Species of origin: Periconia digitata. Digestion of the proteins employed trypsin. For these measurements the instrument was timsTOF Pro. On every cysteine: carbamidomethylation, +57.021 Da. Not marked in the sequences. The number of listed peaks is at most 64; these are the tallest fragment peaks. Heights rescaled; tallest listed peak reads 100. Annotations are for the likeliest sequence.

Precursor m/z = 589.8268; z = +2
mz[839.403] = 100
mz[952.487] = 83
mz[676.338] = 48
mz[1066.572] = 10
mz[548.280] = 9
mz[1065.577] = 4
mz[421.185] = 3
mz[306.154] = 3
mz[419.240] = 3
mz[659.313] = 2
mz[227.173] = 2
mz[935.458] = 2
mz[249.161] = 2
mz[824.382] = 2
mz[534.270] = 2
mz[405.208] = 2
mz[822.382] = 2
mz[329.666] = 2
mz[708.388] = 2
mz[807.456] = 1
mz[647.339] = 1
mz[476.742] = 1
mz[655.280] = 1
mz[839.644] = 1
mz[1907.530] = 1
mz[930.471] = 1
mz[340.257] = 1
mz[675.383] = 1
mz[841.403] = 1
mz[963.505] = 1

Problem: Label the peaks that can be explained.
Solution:
* 306.154 = y2
* 419.240 = y3
* 548.280 = y4
* 676.338 = y5
* 839.403 = y6
* 952.487 = y7
* 476.742 = y7^2
* 1065.577 = y8
* 227.173 = b2
* 340.257 = b3
* 659.313 = y5-NH3
* 329.666 = y5-H2O^2
* 822.382 = y6-NH3
* 935.458 = y7-NH3
* 405.208 = internal-IYQ

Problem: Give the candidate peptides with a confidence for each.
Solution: LLIYQEIMR (99%)